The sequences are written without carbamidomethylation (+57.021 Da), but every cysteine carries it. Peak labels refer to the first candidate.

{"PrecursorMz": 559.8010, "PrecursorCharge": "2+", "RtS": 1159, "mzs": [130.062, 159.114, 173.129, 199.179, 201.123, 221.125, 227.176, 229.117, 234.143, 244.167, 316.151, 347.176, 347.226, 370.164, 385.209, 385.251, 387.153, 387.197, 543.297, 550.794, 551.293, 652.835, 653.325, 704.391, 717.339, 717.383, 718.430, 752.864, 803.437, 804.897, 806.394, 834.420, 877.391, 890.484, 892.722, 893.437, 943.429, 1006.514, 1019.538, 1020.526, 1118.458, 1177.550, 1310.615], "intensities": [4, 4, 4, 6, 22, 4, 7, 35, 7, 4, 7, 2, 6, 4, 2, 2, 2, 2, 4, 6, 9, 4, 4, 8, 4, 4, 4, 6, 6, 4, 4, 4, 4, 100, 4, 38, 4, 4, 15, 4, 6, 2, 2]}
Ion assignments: y_2 +SK = 234.14 | y_3 +I = 347.23 | y_6 +DEL = 704.39 | y_7 +V = 803.44 | y_8 +S = 890.48 | y_9 +E = 1019.54 | b_2 +VE = 229.12 | b_3 +S = 316.15 | a_2 = 201.12 | prec-H2O²⁺ = 550.79 | prec-NH3²⁺ = 551.29 | internal LI-CO = 199.18 | internal LI = 227.18
Best candidate: VESVDELISK
Assignment confidence: 0.99
Monoisotopic mass: 1117.5867 Da
Cleavages seen: 6 of 9
Measured neutral mass: 1117.587 Da
Residues whose order the peaks leave open: D5-L7, S9-K10

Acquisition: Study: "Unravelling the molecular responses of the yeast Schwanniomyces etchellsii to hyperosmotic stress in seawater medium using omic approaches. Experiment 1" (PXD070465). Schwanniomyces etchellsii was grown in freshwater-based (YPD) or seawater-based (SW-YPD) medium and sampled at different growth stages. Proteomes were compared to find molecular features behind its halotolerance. Conditions of this sample: organism: Schwanniomyces etchellsii; strain: CECT 11406; material: yeast cells. The proteins underwent trypsin digestion. The instrument in this experiment was TripleTOF 6600+.